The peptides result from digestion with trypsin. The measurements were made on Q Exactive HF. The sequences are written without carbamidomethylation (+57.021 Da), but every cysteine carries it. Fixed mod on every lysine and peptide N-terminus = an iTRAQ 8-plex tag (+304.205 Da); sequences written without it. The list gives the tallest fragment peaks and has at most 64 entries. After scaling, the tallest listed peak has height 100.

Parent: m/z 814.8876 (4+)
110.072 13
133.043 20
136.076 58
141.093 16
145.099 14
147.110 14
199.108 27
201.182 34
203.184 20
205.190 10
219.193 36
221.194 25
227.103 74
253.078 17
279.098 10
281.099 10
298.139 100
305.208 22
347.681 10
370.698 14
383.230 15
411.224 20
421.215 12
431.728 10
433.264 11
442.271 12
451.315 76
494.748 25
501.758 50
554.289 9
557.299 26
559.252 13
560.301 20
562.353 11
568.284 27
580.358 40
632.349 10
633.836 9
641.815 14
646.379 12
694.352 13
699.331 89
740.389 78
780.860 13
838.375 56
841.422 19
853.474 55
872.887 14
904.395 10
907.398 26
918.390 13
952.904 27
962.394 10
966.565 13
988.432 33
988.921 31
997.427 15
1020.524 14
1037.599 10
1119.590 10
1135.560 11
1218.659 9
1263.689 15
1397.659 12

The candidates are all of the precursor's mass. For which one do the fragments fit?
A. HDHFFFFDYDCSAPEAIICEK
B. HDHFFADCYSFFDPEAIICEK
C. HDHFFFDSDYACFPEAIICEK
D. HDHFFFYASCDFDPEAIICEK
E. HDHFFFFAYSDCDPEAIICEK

Choose A, HDHFFFFDYDCSAPEAIICEK. Count the b and y ions that match: 26 for A, 17 for B, 19 for C, 19 for D and 20 for E.

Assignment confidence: 99%
Ion assignments: int(APE) at 298.139; b8++ at 699.331; y3 at 740.389; y1 at 451.315; int(PE) at 227.103; Imm-Y at 136.076; b10++ at 838.375; y4 at 853.474; y2 at 580.358; b12-H2O++ at 952.904; int(PE-CO) at 199.108; b6++ at 568.284; b2 at 557.299; b5++ at 494.748; Imm-C(cam) at 133.043; int(PEAI) at 411.224; b4 at 841.422; y8 at 1263.689; b13++ at 997.427; y3++ at 370.698; b7++ at 641.815; y5 at 966.565; b9++ at 780.860; b10+++ at 559.252; b11++ at 918.390; Imm-H at 110.072; b3 at 694.352; b1 at 442.271; b4++ at 421.215; b8 at 1397.659; b6 at 1135.560; y2-H2O at 562.353; y8++ at 632.349; int(DY) at 279.098; y6 at 1037.599; b3++ at 347.681